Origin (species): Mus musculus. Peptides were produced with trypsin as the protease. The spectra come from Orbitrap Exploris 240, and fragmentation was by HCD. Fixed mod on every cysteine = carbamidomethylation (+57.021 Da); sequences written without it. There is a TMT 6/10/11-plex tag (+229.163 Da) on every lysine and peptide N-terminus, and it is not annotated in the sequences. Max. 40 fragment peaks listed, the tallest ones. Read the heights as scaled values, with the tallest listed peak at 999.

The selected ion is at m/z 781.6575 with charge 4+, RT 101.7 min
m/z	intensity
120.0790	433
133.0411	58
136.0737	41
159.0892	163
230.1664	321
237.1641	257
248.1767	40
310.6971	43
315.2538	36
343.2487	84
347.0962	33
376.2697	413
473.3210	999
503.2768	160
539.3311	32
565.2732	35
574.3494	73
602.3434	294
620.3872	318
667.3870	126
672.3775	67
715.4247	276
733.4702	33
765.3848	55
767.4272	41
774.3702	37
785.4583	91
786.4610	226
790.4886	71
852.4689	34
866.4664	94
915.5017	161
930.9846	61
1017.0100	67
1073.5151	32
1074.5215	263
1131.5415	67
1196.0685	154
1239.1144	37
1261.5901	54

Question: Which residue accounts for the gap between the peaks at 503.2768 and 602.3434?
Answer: The observed gap, 99.0666, agrees with the residue mass of valine (V), 99.0684.

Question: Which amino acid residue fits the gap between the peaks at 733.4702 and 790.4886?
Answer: It works out to 57.0184, which fits glycine (G) (residue mass 57.0215).

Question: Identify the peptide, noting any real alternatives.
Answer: LCVIAECGELKEGDDWGIFPK
P(correct): 0.99
Other candidates: nothing close

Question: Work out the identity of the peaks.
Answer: immonium F at 120.0790, immonium C(cam) at 133.0411, immonium W at 159.0892, intact tag at 230.1664, y2++ at 237.1641, y3++ at 310.6971, a1 at 315.2538, b1 at 343.2487, internal-ECG at 347.0962, y1 at 376.2697, y2 at 473.3210, b2 at 503.2768, a3 at 574.3494, b3 at 602.3434, y3 at 620.3872, b4 at 715.4247, y4 at 733.4702, b5 at 786.4610, y5 at 790.4886, b11++ at 866.4664, b6 at 915.5017, b12++ at 930.9846, b14++ at 1017.0100, b15++ at 1074.5215, b17++ at 1196.0685, b9 at 1261.5901